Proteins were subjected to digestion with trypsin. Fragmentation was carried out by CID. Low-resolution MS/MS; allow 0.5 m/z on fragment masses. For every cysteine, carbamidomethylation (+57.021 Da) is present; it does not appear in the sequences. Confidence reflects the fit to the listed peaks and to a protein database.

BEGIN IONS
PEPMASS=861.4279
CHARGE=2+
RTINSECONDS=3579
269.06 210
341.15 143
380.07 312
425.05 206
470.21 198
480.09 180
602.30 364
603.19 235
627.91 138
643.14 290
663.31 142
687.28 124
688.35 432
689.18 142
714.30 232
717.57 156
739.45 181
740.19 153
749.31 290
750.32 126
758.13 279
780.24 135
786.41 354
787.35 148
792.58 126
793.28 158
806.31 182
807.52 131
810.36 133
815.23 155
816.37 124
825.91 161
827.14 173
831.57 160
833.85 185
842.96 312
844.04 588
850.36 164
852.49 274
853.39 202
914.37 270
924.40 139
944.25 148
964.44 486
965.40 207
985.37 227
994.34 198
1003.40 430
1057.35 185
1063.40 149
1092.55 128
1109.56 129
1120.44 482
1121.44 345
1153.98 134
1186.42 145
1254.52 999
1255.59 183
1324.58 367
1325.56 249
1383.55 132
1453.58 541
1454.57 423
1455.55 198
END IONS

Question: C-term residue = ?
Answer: R = arginine.

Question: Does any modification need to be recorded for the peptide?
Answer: No, nothing to report.

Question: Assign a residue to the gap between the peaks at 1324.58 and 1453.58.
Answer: Subtraction gives 129.00, which matches the residue mass of glutamate (E) (129.04).

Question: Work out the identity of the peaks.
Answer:
- y5, 602.30
- y6, 749.31
- y7, 850.36
- y8, 964.44
- y9, 1063.40
- y12, 1324.58
- y13, 1453.58
- b2, 269.06
- b7, 758.13
- b3-H2O, 380.07
- b7-H2O, 740.19
- y10 or b10, 1120.44
- p-H2O^2, 852.49
- y6 13C, 750.32
- y8 13C, 965.40
- y12 13C, 1325.56
- y13 13C, 1454.57

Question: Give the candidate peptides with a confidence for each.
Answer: HMEGFGVNTFSLINR
Confidence: very strong, 99%